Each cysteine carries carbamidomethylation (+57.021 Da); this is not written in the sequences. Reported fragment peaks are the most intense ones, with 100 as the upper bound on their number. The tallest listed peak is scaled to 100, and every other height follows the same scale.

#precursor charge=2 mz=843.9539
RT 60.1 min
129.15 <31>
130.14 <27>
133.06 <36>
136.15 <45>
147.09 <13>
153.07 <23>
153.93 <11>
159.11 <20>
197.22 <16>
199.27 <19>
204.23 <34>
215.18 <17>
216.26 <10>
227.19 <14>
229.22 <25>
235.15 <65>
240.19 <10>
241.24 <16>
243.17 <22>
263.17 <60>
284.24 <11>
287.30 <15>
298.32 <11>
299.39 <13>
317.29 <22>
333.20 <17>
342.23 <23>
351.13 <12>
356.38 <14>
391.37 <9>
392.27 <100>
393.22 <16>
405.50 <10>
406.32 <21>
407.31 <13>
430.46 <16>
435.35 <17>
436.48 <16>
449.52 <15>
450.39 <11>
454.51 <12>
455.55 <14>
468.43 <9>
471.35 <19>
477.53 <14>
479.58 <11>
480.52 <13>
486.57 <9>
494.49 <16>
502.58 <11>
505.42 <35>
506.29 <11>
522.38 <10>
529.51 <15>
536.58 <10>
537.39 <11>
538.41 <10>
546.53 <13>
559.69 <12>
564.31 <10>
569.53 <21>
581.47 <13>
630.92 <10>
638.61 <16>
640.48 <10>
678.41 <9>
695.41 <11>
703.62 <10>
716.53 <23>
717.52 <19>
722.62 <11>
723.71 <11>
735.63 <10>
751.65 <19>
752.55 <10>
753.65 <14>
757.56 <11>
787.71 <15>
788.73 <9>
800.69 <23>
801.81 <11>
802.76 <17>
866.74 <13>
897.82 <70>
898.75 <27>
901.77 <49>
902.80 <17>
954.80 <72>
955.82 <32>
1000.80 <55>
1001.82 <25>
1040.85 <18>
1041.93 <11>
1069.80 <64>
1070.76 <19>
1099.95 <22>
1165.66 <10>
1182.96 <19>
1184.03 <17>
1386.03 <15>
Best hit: YVELLDGPPGSEIIGK (firm)
Mods: none
Error: +3.3 ppm
Explained intensity: 39%
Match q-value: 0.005
Peptide ends: one end was not made by the enzyme
Fragment annotation: 129.15 is y1-H2O; 147.09 is y1; 204.23 is y2; 235.15 is a2; 263.17 is b2; 299.39 is y3-H2O; 317.29 is y3; 392.27 is b3; 393.22 is b3 M+1; 430.46 is y4; 449.52 is y9^2; 505.42 is b4; 506.29 is b4 M+1; 703.62 is y7; 800.69 is y8; 801.81 is y8 M+1; 897.82 is y9; 898.75 is y9 M+1; 954.80 is y10; 955.82 is y10 M+1; 1069.80 is y11; 1070.76 is y11 M+1; 1182.96 is y12; 1184.03 is y12 M+1

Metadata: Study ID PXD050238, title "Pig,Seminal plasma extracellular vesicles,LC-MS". The sample originates from Sus scrofa domesticus. Extracellular vesicles isolated from seminal plasma by differential ultracentrifugation and 0.22 µm filtration; lysed in 8 M urea, reduced, alkylated, trypsin-digested by FASP; C18 nano-LC with 12-step separation on Orbitrap Fusion, data-dependent MS/MS. Experimental condition: strain: Yorkshire; material: seminal plasma extracellular vesicles; extract: ultracentrifugation-isolated vesicles, urea lysis, FASP trypsin digest. Proteolytic enzyme: trypsin. How were the spectra acquired? On Orbitrap Fusion, using HCD. Expect fragment mass errors of up to 0.5 m/z.